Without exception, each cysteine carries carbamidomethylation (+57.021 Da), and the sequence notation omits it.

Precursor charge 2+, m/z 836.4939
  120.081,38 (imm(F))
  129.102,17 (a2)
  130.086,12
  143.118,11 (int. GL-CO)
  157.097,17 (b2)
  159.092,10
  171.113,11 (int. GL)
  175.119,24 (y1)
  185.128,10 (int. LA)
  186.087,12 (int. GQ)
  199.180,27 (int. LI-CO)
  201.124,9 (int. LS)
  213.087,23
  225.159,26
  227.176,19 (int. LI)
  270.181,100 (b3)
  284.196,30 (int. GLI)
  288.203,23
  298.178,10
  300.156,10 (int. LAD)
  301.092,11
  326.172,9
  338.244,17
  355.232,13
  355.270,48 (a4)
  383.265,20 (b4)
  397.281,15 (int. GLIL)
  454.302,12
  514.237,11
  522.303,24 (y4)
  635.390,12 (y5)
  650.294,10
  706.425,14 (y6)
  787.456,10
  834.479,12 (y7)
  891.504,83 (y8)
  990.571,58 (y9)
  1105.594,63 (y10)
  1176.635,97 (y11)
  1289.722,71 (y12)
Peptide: VGLILADVGQALFLSR
Assignment confidence: 99%
Other candidates: none in contention
Modified residues: none; Elemental formula: C77H130N20O21; Theoretical neutral mass: 1670.9719 Da; Bonds covered: 12 of 15; Neutral mass: 1670.973 Da

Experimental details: The protease used was trypsin. Fragmentation: HCD; instrument: Q Exactive.